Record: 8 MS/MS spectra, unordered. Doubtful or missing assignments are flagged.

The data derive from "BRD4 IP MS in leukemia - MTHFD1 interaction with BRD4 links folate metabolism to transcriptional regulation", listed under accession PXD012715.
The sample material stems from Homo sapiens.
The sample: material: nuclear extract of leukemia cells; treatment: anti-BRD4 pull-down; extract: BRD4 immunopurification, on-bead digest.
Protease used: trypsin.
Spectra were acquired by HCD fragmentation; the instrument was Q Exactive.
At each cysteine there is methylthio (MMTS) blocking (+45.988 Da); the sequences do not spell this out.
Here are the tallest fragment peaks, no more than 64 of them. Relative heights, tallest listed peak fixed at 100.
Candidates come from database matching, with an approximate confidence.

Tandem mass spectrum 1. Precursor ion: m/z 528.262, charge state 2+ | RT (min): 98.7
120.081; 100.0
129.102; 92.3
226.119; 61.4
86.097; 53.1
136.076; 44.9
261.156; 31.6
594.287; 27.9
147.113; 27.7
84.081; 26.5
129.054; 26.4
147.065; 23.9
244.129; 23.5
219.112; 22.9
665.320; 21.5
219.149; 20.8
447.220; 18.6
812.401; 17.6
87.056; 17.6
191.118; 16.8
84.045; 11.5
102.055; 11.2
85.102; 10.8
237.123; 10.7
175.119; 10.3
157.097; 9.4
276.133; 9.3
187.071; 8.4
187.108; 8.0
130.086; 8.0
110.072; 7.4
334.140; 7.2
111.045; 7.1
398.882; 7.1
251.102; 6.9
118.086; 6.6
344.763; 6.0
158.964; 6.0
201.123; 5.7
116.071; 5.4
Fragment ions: 147.11 (y1 +K); 261.16 (y2 +N); 447.22 (y4 +GE); 594.29 (y5 +F); 665.32 (y6 +A); 812.40 (y7 +F); 244.13 (b3 +GSV); 129.10 (y1-H2O); 130.09 (y1-NH3); 226.12 (b3-H2O); 187.07 (internal GE); 187.11 (internal SV); 191.12 (internal FA-CO); 219.11 (internal FA); 276.13 (internal AFG); 334.14 (internal FGE); 84.05 (imm. E-H2O); 84.08 (imm. K-NH3); 87.06 (imm. N); 102.06 (imm. E); 120.08 (imm. F)
Sequence: GSVFAFGENK
Chance of being right: 0.99
Mods: none | Formula: C48H70N12O15 | Bond coverage: 6 of 9 | Protein's organism: Homo sapiens | Specificity: one end was not made by the enzyme

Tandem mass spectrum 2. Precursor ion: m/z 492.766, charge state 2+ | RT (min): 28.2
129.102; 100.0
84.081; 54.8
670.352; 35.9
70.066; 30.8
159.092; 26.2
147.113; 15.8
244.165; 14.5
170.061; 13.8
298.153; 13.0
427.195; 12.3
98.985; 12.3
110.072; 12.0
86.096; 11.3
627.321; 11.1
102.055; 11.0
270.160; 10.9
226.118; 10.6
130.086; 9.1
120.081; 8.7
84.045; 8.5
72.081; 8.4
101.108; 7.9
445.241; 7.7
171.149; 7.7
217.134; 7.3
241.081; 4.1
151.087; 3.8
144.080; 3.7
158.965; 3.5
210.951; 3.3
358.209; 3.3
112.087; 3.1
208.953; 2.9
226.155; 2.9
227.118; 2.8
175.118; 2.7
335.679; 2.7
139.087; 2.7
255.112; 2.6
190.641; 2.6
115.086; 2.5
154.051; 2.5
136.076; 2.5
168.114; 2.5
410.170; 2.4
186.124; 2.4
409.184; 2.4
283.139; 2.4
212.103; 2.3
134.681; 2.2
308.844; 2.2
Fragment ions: 147.11 (y1 +K); 244.17 (y2 +P); 358.21 (y3 +N); 445.24 (y4 +S); 670.35 (y6 +PQ); 335.68 (y6^2+); 627.32 (b5); 129.10 (y1-H2O); 130.09 (y1-NH3); 226.16 (y2-H2O); 298.15 (b2-NH3); 101.11 (a1); 427.20 (internal PQSN); 70.07 (imm. P); 84.05 (imm. Q-NH3); 84.08 (imm. K-NH3); 159.09 (imm. W)
Sequence: KWPQSNPK
Chance of being right: 0.99
Mods: none | Formula: C45H69N13O12 | Bond coverage: 5 of 7 | Protein's organism: Homo sapiens | Specificity: one end was not made by the enzyme

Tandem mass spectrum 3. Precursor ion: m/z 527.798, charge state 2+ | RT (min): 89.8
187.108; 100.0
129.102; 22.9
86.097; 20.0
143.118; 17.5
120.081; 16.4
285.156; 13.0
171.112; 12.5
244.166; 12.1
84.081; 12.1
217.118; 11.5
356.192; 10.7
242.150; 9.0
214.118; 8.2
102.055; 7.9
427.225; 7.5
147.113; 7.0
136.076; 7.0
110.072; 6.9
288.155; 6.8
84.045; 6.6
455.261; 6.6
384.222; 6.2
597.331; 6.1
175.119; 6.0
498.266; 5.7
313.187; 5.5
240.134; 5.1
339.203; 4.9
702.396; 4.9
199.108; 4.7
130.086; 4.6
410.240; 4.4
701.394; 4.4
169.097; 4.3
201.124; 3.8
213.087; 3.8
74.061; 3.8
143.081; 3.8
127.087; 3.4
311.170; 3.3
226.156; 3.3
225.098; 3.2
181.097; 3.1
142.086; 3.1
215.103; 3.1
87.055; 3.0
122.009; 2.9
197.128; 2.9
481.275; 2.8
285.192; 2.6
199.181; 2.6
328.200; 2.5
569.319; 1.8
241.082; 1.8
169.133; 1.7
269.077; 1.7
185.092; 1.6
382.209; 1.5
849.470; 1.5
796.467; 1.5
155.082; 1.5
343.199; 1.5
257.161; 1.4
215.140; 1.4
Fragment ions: 187.11 (y2 +PA); 288.16 (y3 +T); 171.11 (b2 +AV); 242.15 (b3 +A); 313.19 (b4 +A); 384.22 (b5 +A); 455.26 (b6 +A); 597.33 (b8 +AA); 169.10 (y2-H2O); 143.12 (a2); 285.19 (a4); 214.12 (internal AAA); 285.16 (internal AAAA); 343.20 (internal AAVT); 74.06 (imm. T)
Sequence: AVAAAAAAAVTPA
Chance of being right: 0.99
Mods: none | Formula: C46H79N13O15 | Bond coverage: 8 of 12 | Protein's organism: Homo sapiens | Specificity: one end was not made by the enzyme

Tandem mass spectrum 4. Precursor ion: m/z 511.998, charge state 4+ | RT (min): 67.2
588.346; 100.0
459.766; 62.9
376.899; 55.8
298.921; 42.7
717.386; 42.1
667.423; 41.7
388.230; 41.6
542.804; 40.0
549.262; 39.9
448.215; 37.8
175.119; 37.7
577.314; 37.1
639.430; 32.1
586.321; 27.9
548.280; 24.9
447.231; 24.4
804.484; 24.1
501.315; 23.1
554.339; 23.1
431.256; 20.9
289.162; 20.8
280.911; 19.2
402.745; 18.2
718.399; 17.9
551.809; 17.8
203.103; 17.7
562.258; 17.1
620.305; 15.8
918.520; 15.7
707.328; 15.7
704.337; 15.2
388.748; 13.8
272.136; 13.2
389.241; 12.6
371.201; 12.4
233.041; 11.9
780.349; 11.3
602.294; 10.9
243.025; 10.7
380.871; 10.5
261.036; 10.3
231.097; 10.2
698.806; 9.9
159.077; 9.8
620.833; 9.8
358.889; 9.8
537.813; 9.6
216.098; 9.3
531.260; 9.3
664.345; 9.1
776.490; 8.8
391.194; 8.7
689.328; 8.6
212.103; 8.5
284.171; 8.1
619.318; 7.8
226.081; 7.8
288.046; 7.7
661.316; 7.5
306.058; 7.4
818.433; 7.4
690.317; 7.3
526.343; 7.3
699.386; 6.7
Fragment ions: 175.12 (y1 +R); 391.19 (y3 +TN[+0.9840]); 448.22 (y4 +G); 549.26 (y5 +T); 620.31 (y6 +A); 707.33 (y7 +S); 554.34 (b5); 667.42 (b6 +L); 804.48 (b7 +H); 402.75 (b7^2+); 431.26 (b8^2+ +G); 918.52 (b9 +G); 459.77 (b9^2+); 551.81 (b11^2+ +PS); 272.14 (y2-H2O); 216.10 (y4-NH3^2+); 602.29 (y6-H2O); 542.80 (b11-H2O^2+); 586.32 (b12-H2O^2+); 661.32 (b13-NH3^2+); 704.34 (b14-H2O^2+); 526.34 (a5); 639.43 (a6); 776.49 (a7); 159.08 (internal SA); 212.10 (internal GGP)
Sequence: RVLGQLHGGPSSCSATGTN[+0.9840]R
Chance of being right: 0.80

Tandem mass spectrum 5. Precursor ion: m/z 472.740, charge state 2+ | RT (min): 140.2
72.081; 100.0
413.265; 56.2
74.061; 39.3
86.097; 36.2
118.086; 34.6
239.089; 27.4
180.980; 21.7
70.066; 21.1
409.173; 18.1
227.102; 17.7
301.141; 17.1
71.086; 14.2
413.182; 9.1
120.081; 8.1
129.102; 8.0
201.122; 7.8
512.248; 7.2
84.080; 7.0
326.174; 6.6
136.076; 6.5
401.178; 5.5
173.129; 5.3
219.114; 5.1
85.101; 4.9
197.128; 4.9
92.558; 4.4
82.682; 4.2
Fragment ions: 118.09 (y1 +V); 197.13 (b2 +VP); 326.17 (b3 +E); 512.25 (b4 +W); 201.12 (y2-H2O); 413.18 (internal PEW); 70.07 (imm. P); 72.08 (imm. V); 74.06 (imm. T)
Sequence: VPEWVDTV
Chance of being right: 0.95
Mods: none | Formula: C44H65N9O14 | Bond coverage: 4 of 7 | Protein's organism: Homo sapiens | Specificity: one end was not made by the enzyme

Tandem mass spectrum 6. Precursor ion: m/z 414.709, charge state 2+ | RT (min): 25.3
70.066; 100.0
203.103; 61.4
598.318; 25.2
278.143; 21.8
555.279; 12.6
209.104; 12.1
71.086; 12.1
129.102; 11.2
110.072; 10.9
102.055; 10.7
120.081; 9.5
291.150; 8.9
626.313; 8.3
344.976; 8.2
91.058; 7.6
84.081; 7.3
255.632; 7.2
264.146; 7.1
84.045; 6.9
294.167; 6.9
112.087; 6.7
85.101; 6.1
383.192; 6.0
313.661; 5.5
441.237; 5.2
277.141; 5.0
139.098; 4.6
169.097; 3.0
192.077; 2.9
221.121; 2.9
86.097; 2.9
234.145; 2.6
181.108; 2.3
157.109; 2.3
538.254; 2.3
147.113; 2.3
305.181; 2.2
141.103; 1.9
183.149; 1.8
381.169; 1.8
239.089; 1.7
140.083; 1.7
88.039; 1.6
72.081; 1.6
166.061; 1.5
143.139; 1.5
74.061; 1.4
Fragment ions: 203.10 (y2 +PS); 294.17 (b2 +RH); 441.24 (b3 +F); 555.28 (b4 +N); 278.14 (b4^2+); 626.31 (b5 +A); 313.66 (b5^2+); 88.04 (y1-H2O); 277.14 (b2-NH3); 538.25 (b4-NH3); 598.32 (a5); 141.10 (internal AP-CO); 169.10 (internal AP); 70.07 (imm. P); 110.07 (imm. H); 112.09 (imm. R-NH3); 120.08 (imm. F)
Sequence: RHFNAPS
Chance of being right: 0.75

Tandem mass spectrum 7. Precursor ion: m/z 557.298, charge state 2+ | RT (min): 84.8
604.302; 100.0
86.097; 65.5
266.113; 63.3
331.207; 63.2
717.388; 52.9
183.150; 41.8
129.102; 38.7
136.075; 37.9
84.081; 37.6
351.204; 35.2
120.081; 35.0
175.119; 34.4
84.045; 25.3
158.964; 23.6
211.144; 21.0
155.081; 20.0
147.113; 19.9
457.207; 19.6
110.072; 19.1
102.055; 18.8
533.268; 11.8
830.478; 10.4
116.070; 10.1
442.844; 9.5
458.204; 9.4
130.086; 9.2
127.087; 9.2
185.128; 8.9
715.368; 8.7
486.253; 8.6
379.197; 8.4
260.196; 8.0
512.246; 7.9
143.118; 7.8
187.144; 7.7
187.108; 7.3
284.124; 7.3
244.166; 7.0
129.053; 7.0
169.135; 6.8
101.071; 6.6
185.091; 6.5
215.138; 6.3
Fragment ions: 175.12 (y1 +R); 331.21 (y3 +VG); 533.27 (y5 +SD); 604.30 (y6 +A); 717.39 (y7 +L); 830.48 (y8 +L); 284.12 (b3 +EGP); 266.11 (b3-H2O); 379.20 (b4-H2O); 102.06 (a1); 127.09 (internal GP-CO); 155.08 (internal GP); 183.15 (internal PL-CO); 185.13 (internal LA); 211.14 (internal PL); 84.05 (imm. E-H2O); 86.10 (imm. L/I)
Sequence: EGPLLASDVGR
Chance of being right: 0.99
Mods: none | Formula: C47H80N14O17 | Bond coverage: 6 of 10 | Protein's organism: Homo sapiens | Specificity: one end was not made by the enzyme

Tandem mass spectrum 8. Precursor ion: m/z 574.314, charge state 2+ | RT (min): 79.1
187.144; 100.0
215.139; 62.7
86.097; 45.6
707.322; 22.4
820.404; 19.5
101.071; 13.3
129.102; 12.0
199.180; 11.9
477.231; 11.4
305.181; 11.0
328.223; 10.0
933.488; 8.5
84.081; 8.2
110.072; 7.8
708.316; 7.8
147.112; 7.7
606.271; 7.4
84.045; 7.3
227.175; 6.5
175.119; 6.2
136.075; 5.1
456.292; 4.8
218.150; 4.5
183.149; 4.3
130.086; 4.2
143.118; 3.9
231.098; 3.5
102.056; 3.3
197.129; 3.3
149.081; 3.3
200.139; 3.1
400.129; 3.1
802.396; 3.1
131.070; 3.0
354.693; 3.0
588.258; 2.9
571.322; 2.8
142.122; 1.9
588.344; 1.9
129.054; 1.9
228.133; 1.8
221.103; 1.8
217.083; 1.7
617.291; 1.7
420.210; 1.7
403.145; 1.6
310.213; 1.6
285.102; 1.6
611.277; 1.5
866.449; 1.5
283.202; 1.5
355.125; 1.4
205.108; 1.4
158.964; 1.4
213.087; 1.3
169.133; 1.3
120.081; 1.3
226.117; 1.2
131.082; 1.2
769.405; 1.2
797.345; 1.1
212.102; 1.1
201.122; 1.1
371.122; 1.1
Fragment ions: 147.11 (y1 +K); 218.15 (y2 +A); 305.18 (y3 +S); 420.21 (y4 +D); 477.23 (y5 +G); 606.27 (y6 +E); 707.32 (y7 +T); 820.40 (y8 +L); 933.49 (y9 +I); 215.14 (b2 +TL); 328.22 (b3 +I); 129.10 (y1-H2O); 130.09 (y1-NH3); 200.14 (y2-H2O); 201.12 (y2-NH3); 588.26 (y6-H2O); 802.40 (y8-H2O); 197.13 (b2-H2O); 310.21 (b3-H2O); 187.14 (a2); 199.18 (internal LI-CO); 213.09 (internal TE-H2O); 227.18 (internal LI); 231.10 (internal TE); 403.15 (internal TEGD); 84.05 (imm. E-H2O); 84.08 (imm. K-NH3); 86.10 (imm. L/I); 102.06 (imm. E)
Sequence: TLILTEGDSAK
Chance of being right: 0.99
Mods: none | Formula: C49H86N12O19 | Bond coverage: 9 of 10 | Specificity: one end was not made by the enzyme